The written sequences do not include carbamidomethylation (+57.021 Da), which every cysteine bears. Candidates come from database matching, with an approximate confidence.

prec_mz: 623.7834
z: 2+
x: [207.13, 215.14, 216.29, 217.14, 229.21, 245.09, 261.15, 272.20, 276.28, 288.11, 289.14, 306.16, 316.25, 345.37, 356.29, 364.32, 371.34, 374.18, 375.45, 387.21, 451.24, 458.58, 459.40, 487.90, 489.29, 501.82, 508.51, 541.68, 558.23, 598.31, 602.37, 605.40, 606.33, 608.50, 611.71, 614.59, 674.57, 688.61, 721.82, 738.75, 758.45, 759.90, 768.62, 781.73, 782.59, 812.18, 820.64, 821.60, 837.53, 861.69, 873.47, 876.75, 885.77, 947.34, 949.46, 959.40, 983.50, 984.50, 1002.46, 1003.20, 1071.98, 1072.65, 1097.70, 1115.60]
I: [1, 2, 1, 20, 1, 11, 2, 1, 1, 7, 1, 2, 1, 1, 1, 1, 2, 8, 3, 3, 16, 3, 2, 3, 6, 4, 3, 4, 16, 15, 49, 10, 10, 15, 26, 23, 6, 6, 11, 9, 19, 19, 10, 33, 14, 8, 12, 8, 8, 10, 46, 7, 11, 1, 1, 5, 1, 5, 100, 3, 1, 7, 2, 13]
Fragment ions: 288.11 y2 +IR, 451.24 y3 +Y, 598.31 y4 +F, 758.45 y5 +C, 873.47 y6 +D, 1002.46 y7 +E, 501.82 y7++, 1115.60 y8 +L, 558.23 y8++, 245.09 b2 +ML, 374.18 b3 +E, 489.29 b4 +D, 959.40 b7 +CFY, 1072.65 b8 +I, 984.50 y7-H2O, 217.14 a2, 614.59 precursor-H2O++
Likeliest peptide: MLEDCFYIR (confidence 0.50); alternatively MLEDCFYLR (confidence 0.50)

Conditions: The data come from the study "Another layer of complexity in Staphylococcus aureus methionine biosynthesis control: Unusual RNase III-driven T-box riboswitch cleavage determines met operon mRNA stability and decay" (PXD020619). The biological source of the sample is Staphylococcus aureus subsp. aureus str. Newman. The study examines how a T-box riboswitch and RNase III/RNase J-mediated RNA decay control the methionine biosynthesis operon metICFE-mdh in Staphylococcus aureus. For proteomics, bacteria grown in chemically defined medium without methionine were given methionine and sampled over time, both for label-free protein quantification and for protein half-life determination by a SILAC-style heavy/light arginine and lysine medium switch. Recorded for this sample: strain: Newman; material: cells; medium: chemically defined medium without methionine; treatment: methionine addition after methionine deprivation; dose: 10 mM methionine. Peptides were generated by digestion with trypsin. Fragment tolerance: 0.5 m/z.